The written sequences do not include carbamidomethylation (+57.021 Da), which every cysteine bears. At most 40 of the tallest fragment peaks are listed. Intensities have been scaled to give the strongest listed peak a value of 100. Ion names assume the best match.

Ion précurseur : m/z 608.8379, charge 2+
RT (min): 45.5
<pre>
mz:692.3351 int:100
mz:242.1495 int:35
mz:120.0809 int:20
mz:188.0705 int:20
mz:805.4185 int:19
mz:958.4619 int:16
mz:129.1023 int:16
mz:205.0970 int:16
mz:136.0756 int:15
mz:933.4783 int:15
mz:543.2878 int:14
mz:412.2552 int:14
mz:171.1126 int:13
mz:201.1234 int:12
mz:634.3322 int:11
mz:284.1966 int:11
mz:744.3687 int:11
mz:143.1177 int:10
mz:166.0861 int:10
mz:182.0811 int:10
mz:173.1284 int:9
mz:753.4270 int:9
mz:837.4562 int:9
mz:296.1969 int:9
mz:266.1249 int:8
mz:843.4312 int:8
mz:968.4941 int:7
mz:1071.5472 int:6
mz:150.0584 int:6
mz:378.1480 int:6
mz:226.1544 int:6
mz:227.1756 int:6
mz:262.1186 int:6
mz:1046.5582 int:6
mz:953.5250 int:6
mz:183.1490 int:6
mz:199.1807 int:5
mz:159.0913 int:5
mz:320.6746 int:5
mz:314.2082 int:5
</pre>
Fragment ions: {"166.0861": "y1", "692.3351": "y6", "805.4185": "y7", "933.4783": "y8", "1046.5582": "y9", "171.1126": "b2", "284.1966": "b3", "412.2552": "b4", "143.1177": "a2", "242.1495": "internal IQ", "120.0809": "F immonium"}
Call: AVIQIPGSREF - 0.99
PTMs: none
Molecular formula: C55H89N15O16
Precursor error: +0.1 ppm
Intensity explained: 49%
Bond coverage: 5 of 10
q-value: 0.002
Taxon: Homo sapiens
Residues the ladder does not order: A1-V2, P6-E10

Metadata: Organism of origin: Homo sapiens. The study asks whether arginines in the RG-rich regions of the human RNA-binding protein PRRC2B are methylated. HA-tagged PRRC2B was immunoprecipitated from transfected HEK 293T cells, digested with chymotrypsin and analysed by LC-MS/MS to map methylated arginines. Conditions of this sample: strain: HEK 293T; extract: chymotrypsin digest. The enzyme used for digestion was chymotrypsin. The mass spectrometer used was Q Exactive, with HCD as the fragmentation method.